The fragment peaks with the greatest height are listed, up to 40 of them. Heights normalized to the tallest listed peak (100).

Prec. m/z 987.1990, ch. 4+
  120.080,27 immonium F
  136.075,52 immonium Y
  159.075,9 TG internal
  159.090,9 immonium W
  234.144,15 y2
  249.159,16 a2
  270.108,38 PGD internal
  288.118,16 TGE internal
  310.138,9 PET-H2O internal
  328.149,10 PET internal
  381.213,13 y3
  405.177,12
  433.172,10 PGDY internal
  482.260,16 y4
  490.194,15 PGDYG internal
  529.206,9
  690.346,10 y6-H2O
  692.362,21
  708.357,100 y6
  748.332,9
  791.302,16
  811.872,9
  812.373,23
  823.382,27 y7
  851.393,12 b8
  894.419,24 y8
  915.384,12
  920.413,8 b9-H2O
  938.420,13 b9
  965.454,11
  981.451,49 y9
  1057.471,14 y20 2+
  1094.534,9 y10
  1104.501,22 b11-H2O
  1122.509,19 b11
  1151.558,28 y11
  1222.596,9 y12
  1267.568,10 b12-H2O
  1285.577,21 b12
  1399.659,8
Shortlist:
- YLGPFSGESPSYLTGEFPGDYGWDTAGLSADPETFSK | very likely, 90%
Modifications: none; Formula: C181H249N39O61; Intensity explained: 83%; Bond coverage: 15 of 36; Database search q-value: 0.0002; Order not fixed by the main ion series: Y1-E8, P10-S11, L13-F17, P18-T25, P32-E33, S36-K37

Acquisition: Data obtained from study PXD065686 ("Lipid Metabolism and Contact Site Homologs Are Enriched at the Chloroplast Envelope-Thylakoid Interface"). The biological source of the sample is Lathyrus oleraceus. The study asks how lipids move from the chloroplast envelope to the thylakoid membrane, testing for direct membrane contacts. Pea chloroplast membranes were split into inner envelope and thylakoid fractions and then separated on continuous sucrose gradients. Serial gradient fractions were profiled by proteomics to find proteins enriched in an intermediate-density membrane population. Digest: trypsin. Mass spectrometer: Orbitrap Eclipse.